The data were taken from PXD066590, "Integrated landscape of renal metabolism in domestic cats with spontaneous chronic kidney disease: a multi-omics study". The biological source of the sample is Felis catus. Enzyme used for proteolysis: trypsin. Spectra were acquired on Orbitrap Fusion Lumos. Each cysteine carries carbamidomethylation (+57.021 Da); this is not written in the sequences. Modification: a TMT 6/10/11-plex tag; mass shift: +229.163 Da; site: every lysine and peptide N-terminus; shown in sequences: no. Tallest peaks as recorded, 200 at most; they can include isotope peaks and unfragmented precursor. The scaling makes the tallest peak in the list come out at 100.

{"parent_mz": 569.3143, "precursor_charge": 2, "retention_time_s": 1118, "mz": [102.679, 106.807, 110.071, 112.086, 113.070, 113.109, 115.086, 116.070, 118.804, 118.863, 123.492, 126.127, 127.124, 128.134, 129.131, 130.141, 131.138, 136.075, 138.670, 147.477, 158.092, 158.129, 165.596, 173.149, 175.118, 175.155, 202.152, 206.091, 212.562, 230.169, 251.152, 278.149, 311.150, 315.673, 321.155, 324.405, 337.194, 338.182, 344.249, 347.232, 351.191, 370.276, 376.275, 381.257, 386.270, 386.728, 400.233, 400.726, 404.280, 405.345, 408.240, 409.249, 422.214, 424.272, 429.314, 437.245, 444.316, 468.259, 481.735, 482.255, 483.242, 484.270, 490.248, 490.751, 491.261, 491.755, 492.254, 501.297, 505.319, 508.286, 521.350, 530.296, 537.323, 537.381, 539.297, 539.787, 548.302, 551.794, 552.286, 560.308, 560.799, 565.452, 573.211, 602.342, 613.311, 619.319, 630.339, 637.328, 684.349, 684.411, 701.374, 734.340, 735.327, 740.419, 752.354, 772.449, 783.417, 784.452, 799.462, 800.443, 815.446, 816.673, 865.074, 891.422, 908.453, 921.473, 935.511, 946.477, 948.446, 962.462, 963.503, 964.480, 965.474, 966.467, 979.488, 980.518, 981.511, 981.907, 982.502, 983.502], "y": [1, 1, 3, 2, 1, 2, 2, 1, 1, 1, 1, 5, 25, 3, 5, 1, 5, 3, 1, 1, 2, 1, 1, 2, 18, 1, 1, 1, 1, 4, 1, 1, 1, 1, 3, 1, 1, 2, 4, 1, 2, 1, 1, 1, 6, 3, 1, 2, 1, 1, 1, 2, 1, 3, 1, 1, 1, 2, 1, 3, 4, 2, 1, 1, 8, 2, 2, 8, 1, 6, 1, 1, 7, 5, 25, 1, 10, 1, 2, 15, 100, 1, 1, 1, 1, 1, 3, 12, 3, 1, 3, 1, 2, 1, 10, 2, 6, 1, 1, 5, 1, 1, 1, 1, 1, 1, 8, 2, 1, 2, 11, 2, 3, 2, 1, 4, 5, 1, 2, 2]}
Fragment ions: 175.118 y1, 338.182 y2, 437.245 y3, 508.286 y4, 637.328 y5, 752.354 y6, 386.270 b1, 501.297 b2, 630.339 b3, 701.374 b4, 351.191 b4++, 800.443 b5, 400.726 b5++, 963.503 b6, 482.255 b6++, 158.092 y1-NH3, 321.155 y2-NH3, 491.261 y4-NH3, 619.319 y5-H2O, 734.340 y6-H2O, 735.327 y6-NH3, 484.270 b2-NH3, 613.311 b3-NH3, 684.349 b4-NH3, 783.417 b5-NH3, 946.477 b6-NH3, 602.342 a3, 772.449 a5, 935.511 a6, 560.308 p-H2O++, 560.799 p-NH3++, 112.086 imm. R-NH3, 136.075 imm. Y, 230.169 whole tag, 126.127 tag reporter, 127.124 tag reporter, 128.134 tag reporter, 129.131 tag reporter, 130.141 tag reporter, 131.138 tag reporter
Shortlist:
#1 RDEAVYR | 99%
Chemical formula: C46[13C]4H81N14[15N]O15
Calculated mass: 1136.6141 Da
Precursor mass error: -0.1 ppm
Taxon: Felis catus
Residues the ladder does not order: none